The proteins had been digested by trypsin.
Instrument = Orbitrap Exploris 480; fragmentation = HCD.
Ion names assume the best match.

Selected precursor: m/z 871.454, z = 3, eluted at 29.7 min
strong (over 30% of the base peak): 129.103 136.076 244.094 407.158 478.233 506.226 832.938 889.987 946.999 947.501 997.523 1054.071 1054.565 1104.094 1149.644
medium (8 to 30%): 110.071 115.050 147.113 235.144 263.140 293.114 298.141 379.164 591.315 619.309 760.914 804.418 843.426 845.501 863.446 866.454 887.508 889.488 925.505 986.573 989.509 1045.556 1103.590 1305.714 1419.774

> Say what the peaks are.
* 147.113 = y1 +K
* 887.508 = y8
* 986.573 = y9 +V
* 1149.644 = y10 +Y
* 1305.714 = y12 +GV
* 1419.774 = y13 +N
* 760.914 = y14++ +T
* 832.938 = y16++ +GS
* 889.488 = y17++ +L
* 946.999 = y18++ +D
* 997.523 = y19++ +T
* 1054.071 = y20++ +I
* 1103.590 = y21++ +V
* 115.050 = b2 +GG
* 244.094 = b3 +E
* 407.158 = b4 +Y
* 506.226 = b5 +V
* 619.309 = b6 +I
* 129.103 = y1-H2O
* 1045.556 = y20-NH3++
* 379.164 = a4
* 478.233 = a5
* 591.315 = a6
* 235.144 = int YV-CO
* 263.140 = int YV
* 293.114 = int EY
* 136.076 = imm Y
* 889.987 = y17++ isotope
* 947.501 = y18++ isotope
* 1054.565 = y20++ isotope
* 1104.094 = y21++ isotope

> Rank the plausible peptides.
GGEYVITDLGSTNGVYVNGVRVNTK
Confidence: very high, 99%

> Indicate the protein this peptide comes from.
FHA domain-containing protein (SAMN02745219_00464, A0A1M6BPK1, Desulfofundulus thermosubterraneus), residues 215 to 239.

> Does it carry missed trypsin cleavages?
The missed-cleavage count is 1, with no cut after R21.

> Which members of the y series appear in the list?
y1, y8, y9, y10, y12, y13, y14, y16, y17, y18, y19, y20 and y21.

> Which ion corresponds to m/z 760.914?
The peak at m/z 760.914 comes from y14++, that is, the last 14 residues (TNGVYVNGVRVNTK), charge 2+.